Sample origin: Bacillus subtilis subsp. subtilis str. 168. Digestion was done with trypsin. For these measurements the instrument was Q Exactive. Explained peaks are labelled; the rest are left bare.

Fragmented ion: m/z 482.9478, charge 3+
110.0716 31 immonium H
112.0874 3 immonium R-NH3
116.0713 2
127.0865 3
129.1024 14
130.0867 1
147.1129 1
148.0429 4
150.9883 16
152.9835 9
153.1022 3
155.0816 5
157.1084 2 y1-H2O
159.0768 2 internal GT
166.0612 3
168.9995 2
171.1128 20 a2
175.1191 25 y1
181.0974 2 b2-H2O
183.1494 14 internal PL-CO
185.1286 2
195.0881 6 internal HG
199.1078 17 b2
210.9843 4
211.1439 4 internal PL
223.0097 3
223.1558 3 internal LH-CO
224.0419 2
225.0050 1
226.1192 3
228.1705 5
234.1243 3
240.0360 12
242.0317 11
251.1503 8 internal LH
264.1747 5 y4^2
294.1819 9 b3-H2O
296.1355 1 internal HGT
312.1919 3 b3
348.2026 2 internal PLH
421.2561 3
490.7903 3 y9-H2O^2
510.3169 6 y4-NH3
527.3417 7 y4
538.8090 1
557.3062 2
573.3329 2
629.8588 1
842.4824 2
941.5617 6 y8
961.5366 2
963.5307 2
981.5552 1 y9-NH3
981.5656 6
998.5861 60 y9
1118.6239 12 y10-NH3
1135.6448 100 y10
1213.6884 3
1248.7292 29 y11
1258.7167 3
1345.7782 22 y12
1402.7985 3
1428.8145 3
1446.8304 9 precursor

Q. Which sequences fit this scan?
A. TPLHGTANKPVRR
Estimated confidence: 0.99